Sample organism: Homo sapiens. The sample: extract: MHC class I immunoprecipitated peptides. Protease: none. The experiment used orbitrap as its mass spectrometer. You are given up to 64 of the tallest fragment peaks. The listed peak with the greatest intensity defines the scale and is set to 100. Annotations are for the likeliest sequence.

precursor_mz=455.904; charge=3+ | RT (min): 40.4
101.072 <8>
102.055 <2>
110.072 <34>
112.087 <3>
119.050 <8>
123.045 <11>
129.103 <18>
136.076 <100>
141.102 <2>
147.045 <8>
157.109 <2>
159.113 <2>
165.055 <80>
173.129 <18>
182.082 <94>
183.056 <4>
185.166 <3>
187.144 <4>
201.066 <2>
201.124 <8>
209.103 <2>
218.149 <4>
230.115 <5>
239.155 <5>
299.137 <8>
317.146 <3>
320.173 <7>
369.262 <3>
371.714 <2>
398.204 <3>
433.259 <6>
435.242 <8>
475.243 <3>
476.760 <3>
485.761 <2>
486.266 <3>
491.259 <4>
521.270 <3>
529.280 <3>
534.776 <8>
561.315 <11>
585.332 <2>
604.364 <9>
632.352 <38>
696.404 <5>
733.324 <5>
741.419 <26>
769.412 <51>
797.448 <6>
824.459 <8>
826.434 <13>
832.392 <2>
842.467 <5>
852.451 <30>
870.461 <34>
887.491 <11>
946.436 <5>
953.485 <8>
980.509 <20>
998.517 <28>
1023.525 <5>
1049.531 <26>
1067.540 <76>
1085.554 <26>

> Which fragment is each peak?
136.076,imm. Y
182.082,y1
1067.540,b9-H2O
769.412,b6
632.352,b5
870.461,b7
110.072,imm. H
852.451,b7-H2O
998.517,b8
741.419,a6
1085.554,b9
980.509,b8-H2O
561.315,b4
101.072,imm. Q
299.137,internal-TQS-H2O
320.173,b2
433.259,b3
842.467,a7
230.115,internal-TQ
317.146,internal-TQS
112.087,imm. R-NH3
209.103,internal-AH

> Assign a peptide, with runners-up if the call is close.
RYLQAHTQSVY (prob. 99%)

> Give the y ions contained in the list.
y1.

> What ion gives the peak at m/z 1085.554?
What appears at m/z 1085.554 is b9, namely the first 9 residues (RYLQAHTQS), charge 1+.